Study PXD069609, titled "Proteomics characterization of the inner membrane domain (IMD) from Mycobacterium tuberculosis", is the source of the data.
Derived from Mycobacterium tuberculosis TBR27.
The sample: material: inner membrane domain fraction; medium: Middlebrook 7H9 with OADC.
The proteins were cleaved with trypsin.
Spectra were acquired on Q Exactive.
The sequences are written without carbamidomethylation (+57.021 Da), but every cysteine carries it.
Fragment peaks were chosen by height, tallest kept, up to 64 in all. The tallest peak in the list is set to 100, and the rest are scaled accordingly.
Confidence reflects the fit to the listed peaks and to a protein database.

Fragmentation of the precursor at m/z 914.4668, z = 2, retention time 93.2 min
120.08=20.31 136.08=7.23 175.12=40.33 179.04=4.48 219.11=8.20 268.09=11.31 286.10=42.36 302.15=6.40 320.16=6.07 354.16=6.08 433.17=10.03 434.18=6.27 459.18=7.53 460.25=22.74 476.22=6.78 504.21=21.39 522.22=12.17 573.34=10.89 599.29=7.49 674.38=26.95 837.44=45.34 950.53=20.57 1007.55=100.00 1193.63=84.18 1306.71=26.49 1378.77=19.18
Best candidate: DSTFALWGLYTLGLDR [near certain]
Mods: none | Molecular formula: C85H126N20O25 | Monoisotopic mass: 1826.9203 Da | Precursor error: -0.7 ppm | Matched intensity: 88% | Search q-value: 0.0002 | Observed mass: 1826.919 Da | Residues whose order the peaks leave open: D1-A5, G13-D15
Peak assignments:
120.08=20.31(imm F) 136.08=7.23(imm Y) 175.12=40.33(y1) 179.04=4.48(?) 219.11=8.20(internal-FA) 268.09=11.31(?) 286.10=42.36(b3-H2O) 302.15=6.40(internal-TFA-H2O) 320.16=6.07(internal-TFA) 354.16=6.08(?) 433.17=10.03(b4-H2O) 434.18=6.27(?) 459.18=7.53(?) 460.25=22.74(y4) 476.22=6.78(?) 504.21=21.39(b5-H2O) 522.22=12.17(b5) 573.34=10.89(y5) 599.29=7.49(?) 674.38=26.95(y6) 837.44=45.34(y7) 950.53=20.57(y8) 1007.55=100.00(y9) 1193.63=84.18(y10) 1306.71=26.49(y11) 1378.77=19.18(?)